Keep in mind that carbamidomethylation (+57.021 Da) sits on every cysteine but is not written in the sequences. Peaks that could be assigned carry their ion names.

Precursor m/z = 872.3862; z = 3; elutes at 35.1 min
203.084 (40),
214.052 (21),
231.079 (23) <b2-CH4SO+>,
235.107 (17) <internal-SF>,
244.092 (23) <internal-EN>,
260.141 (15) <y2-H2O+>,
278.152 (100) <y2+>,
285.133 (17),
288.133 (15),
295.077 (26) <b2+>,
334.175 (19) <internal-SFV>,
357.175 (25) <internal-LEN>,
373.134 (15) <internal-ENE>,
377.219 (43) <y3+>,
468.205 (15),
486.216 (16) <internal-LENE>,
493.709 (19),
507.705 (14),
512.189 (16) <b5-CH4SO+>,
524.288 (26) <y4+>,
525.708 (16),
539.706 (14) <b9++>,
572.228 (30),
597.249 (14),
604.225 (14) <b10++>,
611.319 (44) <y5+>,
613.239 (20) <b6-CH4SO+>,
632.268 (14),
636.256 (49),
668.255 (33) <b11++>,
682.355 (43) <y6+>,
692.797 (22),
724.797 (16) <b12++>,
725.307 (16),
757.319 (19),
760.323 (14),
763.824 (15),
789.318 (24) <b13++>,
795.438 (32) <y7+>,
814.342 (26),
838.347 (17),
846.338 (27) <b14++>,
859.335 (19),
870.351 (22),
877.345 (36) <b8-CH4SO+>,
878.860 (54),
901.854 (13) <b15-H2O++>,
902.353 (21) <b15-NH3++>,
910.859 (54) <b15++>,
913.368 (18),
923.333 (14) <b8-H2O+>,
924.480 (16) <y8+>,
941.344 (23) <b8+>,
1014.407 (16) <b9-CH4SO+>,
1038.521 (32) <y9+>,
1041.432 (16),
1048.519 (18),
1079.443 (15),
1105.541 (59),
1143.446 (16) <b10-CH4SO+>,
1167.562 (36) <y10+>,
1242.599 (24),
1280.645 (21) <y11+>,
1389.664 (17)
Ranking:
  M(+15.99)M(+15.99)SGHTTYHEQLENELASFVMK, probability 99%
Mods: oxidation on M1 and oxidation on M2
Formula: C111H171N29O38S3
Calculated monoisotopic mass: 2614.1502 Da
Explained intensity: 59%
Backbone bonds with an ion: 14 of 21
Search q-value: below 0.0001
Precursor neutral mass: 2614.137 Da
Order taken from the database: S3-Y8, M21-K22
Probably mixed in: FNTGHNPVDFVFHGGSGSTLEEIR (3+), giving y10+ 1048.519, y11+ 1105.541, y12+ 1242.599, y13+ 1389.664

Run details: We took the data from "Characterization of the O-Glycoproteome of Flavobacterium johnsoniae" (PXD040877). Organism of origin: Flavobacterium johnsoniae UW101. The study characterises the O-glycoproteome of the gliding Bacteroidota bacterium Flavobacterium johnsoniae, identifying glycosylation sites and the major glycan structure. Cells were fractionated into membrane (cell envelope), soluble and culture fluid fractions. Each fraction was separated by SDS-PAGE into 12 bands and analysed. The sample: strain: UW101; material: soluble fraction; extract: SDS-PAGE gel bands, trypsin digest. Digestion: trypsin. Tandem mass spectra were obtained on Orbitrap Fusion Lumos.